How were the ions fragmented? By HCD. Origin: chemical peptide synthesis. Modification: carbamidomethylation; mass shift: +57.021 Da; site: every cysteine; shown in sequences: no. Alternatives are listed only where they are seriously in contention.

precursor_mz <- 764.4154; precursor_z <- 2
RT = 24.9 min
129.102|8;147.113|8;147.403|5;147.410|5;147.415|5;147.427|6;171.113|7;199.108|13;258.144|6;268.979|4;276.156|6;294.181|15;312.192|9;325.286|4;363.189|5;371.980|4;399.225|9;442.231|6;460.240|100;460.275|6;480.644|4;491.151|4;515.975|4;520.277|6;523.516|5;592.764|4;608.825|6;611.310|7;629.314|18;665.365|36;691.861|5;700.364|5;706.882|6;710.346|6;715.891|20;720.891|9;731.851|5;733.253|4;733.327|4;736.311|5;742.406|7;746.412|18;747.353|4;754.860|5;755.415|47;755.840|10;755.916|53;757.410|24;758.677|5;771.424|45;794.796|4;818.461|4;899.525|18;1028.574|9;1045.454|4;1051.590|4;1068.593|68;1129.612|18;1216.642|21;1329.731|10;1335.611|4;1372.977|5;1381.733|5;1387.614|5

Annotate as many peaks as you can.
y1 (147.11), y2 (276.16), y3 (363.19), y4 (460.24), y7 (771.42), y8 (899.53), y10 (1129.61), y11 (1216.64), y11^2 (608.83), y12 (1329.73), y12^2 (665.37), y13^2 (715.89), b2 (199.11), b3 (312.19), b4 (399.23), b6 (629.31), b7 (757.41), b10 (1068.59), b13 (1381.73), y1-18 (129.10), y2-18 (258.14), y4-18 (442.23), y13-18^2 (706.88), b3-18 (294.18), b6-18 (611.31), a2 (171.11), p-18^2 (755.42), p-18^2 iso1 (755.92)

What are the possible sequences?
PTISTEKPTIPSEK
ID confidence: 0.99

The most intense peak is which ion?
The identity of the m/z 460.240 peak is y4: the last 4 residues (PSEK), charge 1+.

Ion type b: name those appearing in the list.
b2, b3, b4, b6, b7, b10 and b13.

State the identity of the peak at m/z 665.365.
m/z 665.365 corresponds to y12^2, i.e. the last 12 residues (ISTEKPTIPSEK), charge 2+.

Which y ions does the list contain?
y1, y2, y3, y4, y7, y8, y10, y11, y12 and y13.